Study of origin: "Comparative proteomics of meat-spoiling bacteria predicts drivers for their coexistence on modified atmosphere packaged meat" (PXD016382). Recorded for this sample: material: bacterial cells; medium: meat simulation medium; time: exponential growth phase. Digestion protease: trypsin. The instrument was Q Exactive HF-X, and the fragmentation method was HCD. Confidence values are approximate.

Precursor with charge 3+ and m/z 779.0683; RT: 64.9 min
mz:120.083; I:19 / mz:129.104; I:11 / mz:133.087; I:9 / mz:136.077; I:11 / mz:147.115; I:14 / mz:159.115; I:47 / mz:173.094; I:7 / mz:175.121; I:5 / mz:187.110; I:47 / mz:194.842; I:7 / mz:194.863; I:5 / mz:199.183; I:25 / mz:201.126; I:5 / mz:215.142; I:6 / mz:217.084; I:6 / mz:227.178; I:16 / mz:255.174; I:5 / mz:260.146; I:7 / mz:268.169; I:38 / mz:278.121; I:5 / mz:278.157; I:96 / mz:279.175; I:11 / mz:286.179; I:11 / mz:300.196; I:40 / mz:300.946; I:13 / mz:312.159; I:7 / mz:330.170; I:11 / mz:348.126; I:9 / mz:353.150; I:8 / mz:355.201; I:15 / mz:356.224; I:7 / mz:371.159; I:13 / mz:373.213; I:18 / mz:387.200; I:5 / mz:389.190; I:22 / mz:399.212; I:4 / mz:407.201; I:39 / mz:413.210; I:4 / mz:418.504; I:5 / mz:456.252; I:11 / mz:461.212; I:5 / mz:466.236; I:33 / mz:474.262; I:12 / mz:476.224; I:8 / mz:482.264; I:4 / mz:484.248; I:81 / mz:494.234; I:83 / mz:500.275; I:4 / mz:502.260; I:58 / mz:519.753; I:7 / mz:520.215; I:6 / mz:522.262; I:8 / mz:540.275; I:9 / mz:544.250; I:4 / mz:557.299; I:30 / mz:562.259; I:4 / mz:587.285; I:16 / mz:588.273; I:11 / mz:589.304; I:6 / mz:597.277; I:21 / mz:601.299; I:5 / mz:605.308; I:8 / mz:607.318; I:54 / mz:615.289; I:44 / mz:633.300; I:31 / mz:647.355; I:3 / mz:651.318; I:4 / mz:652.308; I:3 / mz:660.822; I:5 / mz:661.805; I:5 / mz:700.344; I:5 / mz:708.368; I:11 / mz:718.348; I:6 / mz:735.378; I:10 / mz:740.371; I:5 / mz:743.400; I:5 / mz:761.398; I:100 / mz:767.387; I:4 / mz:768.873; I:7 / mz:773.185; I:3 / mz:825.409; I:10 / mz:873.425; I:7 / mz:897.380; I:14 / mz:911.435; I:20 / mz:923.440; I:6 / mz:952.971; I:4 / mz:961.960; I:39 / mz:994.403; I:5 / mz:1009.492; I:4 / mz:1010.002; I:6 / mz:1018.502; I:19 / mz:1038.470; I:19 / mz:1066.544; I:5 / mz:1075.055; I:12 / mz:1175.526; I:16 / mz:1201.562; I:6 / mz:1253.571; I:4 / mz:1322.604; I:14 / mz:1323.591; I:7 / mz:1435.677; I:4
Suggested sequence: SVLLTGDLTLFHDMNGLMMAR
Estimated probability: 99%
Mods: none
Chemical formula: C101H167N27O30S3
Theoretical neutral mass: 2334.1534 Da
Precursor mass error: +12.7 ppm
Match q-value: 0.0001
Order not fixed by the main ion series: S1-V2, G6-D7, M14-A20
Fragment matches: [(175.121, "y1"), (923.440, "y8"), (1038.470, "y9"), (1175.526, "y10"), (588.273, "y10++"), (1322.604, "y11"), (661.805, "y11++"), (1435.677, "y12"), (718.348, "y12++"), (768.873, "y13++"), (825.409, "y14++"), (911.435, "y16++"), (961.960, "y17++"), (1018.502, "y18++"), (1075.055, "y19++"), (187.110, "b2"), (300.196, "b3"), (952.971, "y17-H2O++"), (1009.492, "y18-H2O++"), (1010.002, "y18-NH3++"), (1066.544, "y19-NH3++"), (159.115, "a2"), (312.159, "int(DLT-H2O)"), (330.170, "int(DLT)"), (120.083, "imm(F)")]